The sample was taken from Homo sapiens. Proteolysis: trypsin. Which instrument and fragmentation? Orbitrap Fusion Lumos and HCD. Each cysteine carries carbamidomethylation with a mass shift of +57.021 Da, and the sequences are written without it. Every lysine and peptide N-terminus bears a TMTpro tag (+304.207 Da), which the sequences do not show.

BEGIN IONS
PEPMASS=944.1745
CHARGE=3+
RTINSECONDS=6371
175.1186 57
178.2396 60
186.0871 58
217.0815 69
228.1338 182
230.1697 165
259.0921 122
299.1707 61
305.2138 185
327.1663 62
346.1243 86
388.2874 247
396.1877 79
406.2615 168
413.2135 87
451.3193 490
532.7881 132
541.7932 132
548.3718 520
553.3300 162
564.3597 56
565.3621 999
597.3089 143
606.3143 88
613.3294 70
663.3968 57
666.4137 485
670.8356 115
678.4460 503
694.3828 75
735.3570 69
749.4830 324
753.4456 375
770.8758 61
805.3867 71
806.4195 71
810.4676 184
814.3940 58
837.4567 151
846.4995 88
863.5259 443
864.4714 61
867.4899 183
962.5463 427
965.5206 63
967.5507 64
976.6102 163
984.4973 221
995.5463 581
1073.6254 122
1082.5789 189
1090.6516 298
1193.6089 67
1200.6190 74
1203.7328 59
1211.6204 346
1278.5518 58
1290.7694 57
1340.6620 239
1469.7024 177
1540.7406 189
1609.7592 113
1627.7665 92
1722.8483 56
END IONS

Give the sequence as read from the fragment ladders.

For the precursor at m/z 944.1745 in charge state 3+, the neutral mass is 2829.502 Da.

y ions read from the C-terminal end; the starting point is water plus a proton (19.018):
y1 451.3193: +432.3015 = K(+304.21)
y2 565.3621: +114.0428 = N
y3 678.4460: +113.0839 = L/I
y4 749.4830: +71.0370 = A
y5 863.5259: +114.0429 = N
y6 976.6102: +113.0843 = L/I
y7 1090.6516: +114.0414 = N
y8 1203.7328: +113.0812 = L/I
y9 1290.7694: +87.0366 = S
Final y -> MH+: 1539.74 = an unassigned stretch

b ions read from the N-terminal end; the starting point is a proton (1.007):
b1 406.2615: +405.2542 = T with the terminal +304.21
b2 553.3300: +147.0685 = F
b3 666.4137: +113.0837 = L/I
b4 753.4456: +87.0319 = S
b5 810.4676: +57.0220 = G
b6 867.4899: +57.0223 = G
b7 995.5463: +128.0564 = Q
b8 1082.5789: +87.0326 = S
b9 1211.6204: +129.0415 = E
b10 1340.6620: +129.0416 = E
b11 1469.7024: +129.0404 = E
b12 1540.7406: +71.0382 = A
b13 1627.7665: +87.0259 = S

The assignment is TFLSGGQSEEEASINLNAINK, and calculation gives its mass as 2829.501 Da. The ladders do not distinguish L from I.

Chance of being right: 99%
Peak labels: 565.3621 is y2, 995.5463 is b7, 678.4460 is y3, 451.3193 is y1, 666.4137 is b3, 863.5259 is y5, 753.4456 is b4, 1211.6204 is b9, 749.4830 is y4, 1090.6516 is y7, 1340.6620 is b10, 1540.7406 is b12, 1082.5789 is b8, 305.2138 is tag ion, 810.4676 is b5, 867.4899 is b6, 228.1338 is internal IN, 1469.7024 is b11, 406.2615 is b1, 976.6102 is y6, 553.3300 is b2, 259.0921 is internal EE, 1073.6254 is y7-NH3, 1609.7592 is b13-H2O, 1627.7665 is b13, 846.4995 is y5-NH3, 413.2135 is internal NLNA, 346.1243 is internal SEE, 217.0815 is internal SE, 1193.6089 is b9-H2O, 967.5507 is a7, 299.1707 is internal LNA, 1203.7328 is y8, 186.0871 is internal GQ, 1290.7694 is y9, 1722.8483 is b14-H2O